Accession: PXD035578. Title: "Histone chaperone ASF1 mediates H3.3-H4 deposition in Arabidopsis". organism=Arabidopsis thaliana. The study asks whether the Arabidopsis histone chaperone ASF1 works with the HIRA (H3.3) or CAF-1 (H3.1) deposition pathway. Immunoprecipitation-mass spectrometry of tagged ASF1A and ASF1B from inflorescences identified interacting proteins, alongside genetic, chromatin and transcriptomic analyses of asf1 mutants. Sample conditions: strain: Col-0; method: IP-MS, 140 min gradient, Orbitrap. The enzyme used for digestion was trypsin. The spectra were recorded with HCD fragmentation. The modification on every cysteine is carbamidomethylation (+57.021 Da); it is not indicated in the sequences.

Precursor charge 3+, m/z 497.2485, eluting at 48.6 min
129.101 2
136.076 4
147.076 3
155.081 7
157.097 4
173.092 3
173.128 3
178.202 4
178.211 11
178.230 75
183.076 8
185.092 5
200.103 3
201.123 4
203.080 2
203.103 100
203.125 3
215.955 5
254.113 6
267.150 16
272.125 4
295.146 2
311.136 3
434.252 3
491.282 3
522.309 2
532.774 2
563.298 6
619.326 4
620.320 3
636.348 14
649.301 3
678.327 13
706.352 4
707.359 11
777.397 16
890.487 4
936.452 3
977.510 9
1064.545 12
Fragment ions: 434.252 y3; 563.298 y4; 678.327 y5; 777.397 y6; 890.487 y7; 977.510 y8; 1064.545 y9; 532.774 y9++; 129.101 y1-H2O; 183.076 b2-H2O; 311.136 b3-H2O; 173.092 a2; 254.113 int PSS-H2O; 272.125 int PSS
Top candidate: EAQPSSIVDEMRK - 99%
PTMs: none
Elemental formula: C61H104N18O23S
Calculated monoisotopic mass: 1488.7242 Da
Error: -0.4 ppm
Intensity explained: 23%
Protein match: Eukaryotic translation initiation factor 6-2 (EIF6-2, Q9M060)
Position in protein: 226-238
Neutral mass: 1488.724 Da